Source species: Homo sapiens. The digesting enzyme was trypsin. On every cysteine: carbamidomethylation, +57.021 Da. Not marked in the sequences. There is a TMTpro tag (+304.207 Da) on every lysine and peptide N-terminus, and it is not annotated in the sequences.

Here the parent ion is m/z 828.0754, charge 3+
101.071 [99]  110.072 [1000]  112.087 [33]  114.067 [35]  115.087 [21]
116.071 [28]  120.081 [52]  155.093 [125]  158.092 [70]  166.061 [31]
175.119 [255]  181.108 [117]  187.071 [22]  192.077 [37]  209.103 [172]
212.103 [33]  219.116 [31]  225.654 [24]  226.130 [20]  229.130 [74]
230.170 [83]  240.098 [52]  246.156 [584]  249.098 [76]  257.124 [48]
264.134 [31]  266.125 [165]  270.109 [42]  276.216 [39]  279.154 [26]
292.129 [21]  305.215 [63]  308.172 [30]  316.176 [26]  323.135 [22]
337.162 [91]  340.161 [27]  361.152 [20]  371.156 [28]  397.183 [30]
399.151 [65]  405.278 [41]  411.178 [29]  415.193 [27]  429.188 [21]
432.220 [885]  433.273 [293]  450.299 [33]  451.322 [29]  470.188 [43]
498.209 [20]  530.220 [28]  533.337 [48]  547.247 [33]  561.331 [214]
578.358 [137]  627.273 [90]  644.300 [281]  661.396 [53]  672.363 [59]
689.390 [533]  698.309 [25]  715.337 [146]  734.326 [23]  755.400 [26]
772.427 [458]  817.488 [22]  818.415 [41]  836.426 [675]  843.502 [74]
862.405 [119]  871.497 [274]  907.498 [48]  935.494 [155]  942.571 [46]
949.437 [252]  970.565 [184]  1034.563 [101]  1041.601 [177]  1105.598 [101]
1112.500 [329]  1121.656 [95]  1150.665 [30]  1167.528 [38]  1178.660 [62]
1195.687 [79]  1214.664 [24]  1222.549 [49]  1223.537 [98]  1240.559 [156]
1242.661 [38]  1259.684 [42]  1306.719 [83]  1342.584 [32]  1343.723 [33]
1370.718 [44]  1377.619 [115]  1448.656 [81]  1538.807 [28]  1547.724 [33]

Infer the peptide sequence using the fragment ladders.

The precursor, m/z 828.0754 with charge state 3+, has neutral mass 2481.204 Da.

The y-ion series, read from the C-terminus, with a start of 19.018 (water plus a proton):
y1 175.119: +156.101 = R
y2 246.156: +71.037 = A
y? 432.220: +186.064 = maybe W, or A + D, or E + G; order not shown
y? 547.247: +115.027 = D
y? 644.300: +97.053 = P
y? 715.337: +71.037 = A
y? 862.405: +147.068 = F
y? 949.437: +87.032 = S
y? 1112.500: +163.063 = Y
y? 1240.559: +128.059 = Q
y? 1377.619: +137.060 = H
y? 1448.656: +71.037 = A
y? 1547.724: +99.068 = V
Mass difference, last y ion to MH+: 934.49 = an unassigned stretch

Take a proton (1.007) as the start and read the b series from the N-terminus:
b1 433.273: +432.266 = Q with the terminal +304.21
b2 561.331: +128.058 = Q
b3 689.390: +128.059 = Q
b4 836.426: +147.036 = M(+15.99)
b5 935.494: +99.068 = V
b6 1034.563: +99.069 = V
b7 1105.598: +71.035 = A
b8 1242.661: +137.063 = H
b9 1370.718: +128.057 = Q

Together the steps give QQQM(ox)VVAHQYSFAPD[186.064 Da]AR, with each open stretch written as its mass.

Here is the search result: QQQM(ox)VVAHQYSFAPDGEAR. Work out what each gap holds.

- GE: calculated 186.064, observed 186.064
Total: 2481.203 Da calculated, 2481.204 Da from the precursor.

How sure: 99%
Peaks accounted for: 175.119 [y1 +R] | 246.156 [y2 +A] | 432.220 [y4 +GE] | 547.247 [y5 +D] | 644.300 [y6 +P] | 715.337 [y7 +A] | 862.405 [y8 +F] | 949.437 [y9 +S] | 1112.500 [y10 +Y] | 1240.559 [y11 +Q] | 1377.619 [y12 +H] | 1448.656 [y13 +A] | 1547.724 [y14 +V] | 433.273 [b1 +Q] | 561.331 [b2 +Q] | 689.390 [b3 +Q] | 836.426 [b4 +M(ox)] | 935.494 [b5 +V] | 1034.563 [b6 +V] | 1105.598 [b7 +A] | 1242.661 [b8 +H] | 1370.718 [b9 +Q] | 158.092 [y1-17] | 229.130 [y2-17] | 415.193 [y4-17] | 530.220 [y5-17] | 627.273 [y6-17] | 698.309 [y7-17] | 1222.549 [y11-18] | 1223.537 [y11-17] | 672.363 [b3-17] | 772.427 [b4-64] | 818.415 [b4-18] | 871.497 [b5-64] | 970.565 [b6-64] | 1041.601 [b7-64] | 1178.660 [b8-64] | 1306.719 [b9-64] | 405.278 [a1] | 533.337 [a2] | 661.396 [a3] | 907.498 [a5] | 1214.664 [a8] | 181.108 [int AH-28] | 187.071 [int GE] | 209.103 [int AH] | 257.124 [int QQ] | 264.134 [int QY-28] | 266.125 [int HQ] | 270.109 [int PDG] | 292.129 [int QY] | 308.172 [int VAH] | 337.162 [int AHQ] | 399.151 [int PDGE] | 429.188 [int HQY] | 470.188 [int PDGEA] | 101.071 [immonium Q] | 110.072 [immonium H] | 112.087 [immonium R-17] | 120.081 [immonium F] | 305.215 [whole tag]